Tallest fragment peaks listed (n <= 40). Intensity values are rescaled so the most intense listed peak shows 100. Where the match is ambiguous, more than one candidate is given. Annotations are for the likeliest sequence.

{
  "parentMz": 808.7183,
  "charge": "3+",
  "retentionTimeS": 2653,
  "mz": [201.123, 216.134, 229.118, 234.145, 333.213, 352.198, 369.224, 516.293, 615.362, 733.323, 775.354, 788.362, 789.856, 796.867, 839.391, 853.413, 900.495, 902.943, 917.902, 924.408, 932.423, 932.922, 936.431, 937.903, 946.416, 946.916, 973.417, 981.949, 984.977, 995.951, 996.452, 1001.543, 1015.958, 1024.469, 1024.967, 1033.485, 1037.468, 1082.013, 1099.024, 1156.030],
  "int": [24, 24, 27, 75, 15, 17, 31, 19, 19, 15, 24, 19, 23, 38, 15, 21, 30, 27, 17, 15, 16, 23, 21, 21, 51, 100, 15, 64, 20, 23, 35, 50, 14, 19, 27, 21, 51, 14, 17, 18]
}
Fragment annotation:
201.123 a2
216.134 y2-H2O
229.118 b2
234.145 y2
333.213 y3
788.362 y14-NH3²⁺
796.867 y14²⁺
853.413 y15²⁺
902.943 y16²⁺
1156.030 y20²⁺
Likeliest peptide: LDNNYVLPFNTFTQEGVTVSK + a calcium ion in place of two protons (+37.947 Da) (site open) (confidence 0.40)
Measured neutral mass: 2423.133 Da

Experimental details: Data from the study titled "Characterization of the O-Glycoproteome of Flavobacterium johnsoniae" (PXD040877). Taxonomy: Flavobacterium johnsoniae UW101. Sample details: strain: UW101; extract: SDS-PAGE gel bands, trypsin digest. The proteins had been digested by trypsin. Instrument = Orbitrap Fusion Lumos.